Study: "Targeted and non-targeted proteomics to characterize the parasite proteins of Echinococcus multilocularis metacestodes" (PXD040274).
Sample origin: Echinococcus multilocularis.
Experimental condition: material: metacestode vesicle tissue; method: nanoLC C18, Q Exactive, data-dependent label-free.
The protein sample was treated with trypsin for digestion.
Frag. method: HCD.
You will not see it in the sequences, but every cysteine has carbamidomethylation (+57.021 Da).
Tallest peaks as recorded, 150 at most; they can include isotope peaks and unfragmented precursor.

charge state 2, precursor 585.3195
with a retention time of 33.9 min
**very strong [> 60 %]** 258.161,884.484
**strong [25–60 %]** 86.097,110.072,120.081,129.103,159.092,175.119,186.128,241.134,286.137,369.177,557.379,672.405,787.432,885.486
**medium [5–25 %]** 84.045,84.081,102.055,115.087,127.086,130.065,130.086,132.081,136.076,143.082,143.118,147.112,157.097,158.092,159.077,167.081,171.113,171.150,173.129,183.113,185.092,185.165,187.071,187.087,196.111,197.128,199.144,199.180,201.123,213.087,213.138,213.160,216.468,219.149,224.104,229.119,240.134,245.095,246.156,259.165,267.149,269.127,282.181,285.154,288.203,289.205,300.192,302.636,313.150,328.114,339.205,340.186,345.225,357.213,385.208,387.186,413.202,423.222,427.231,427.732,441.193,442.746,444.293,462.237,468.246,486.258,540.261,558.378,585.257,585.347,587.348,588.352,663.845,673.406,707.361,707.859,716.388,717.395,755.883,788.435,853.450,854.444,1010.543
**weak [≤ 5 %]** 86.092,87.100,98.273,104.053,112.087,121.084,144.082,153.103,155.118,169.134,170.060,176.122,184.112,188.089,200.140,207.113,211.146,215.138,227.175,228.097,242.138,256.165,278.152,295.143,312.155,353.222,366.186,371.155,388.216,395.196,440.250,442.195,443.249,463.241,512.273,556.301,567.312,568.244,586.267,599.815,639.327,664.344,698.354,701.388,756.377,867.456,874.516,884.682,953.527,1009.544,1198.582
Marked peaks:
- 175.12: y(1)
- 246.16: y(2)
- 345.23: y(3)
- 444.29: y(4)
- 557.38: y(5)
- 672.41: y(6)
- 787.43: y(7)
- 884.48: y(8)
- 442.75: y(8)^2
- 158.09: y(1)-NH3
- 867.46: y(8)-NH3
- 258.16: a(2)
- 312.16: int. VPD
- 328.11: int. PDD
- 86.10: imm. L/I
- 112.09: imm. R-NH3
- 159.09: imm. W
- 87.10: imm. L/I+i
- 176.12: y(1)+i
- 259.17: a(2)+i
- 443.25: y(8)^2+i
- 558.38: y(5)+i
- 673.41: y(6)+i
- 788.44: y(7)+i
- 885.49: y(8)+i
Peptide call: WVPDDLVVAR
Estimated probability: 99%
Mods: none
Molecular formula: C54H84N14O15
Calculated monoisotopic mass: 1168.6241 Da
Mass error: +0.3 ppm
Explained intensity: 34%
Cleavages seen: 8 of 9
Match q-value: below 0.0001
Source protein: Cytochrome c oxidase subunit XV assembly (EmuJ_000451100, A0A068XXX4)
Taxon: Echinococcus multilocularis
Neutral mass: 1168.624 Da
Order not shown by the fragments: W1-V2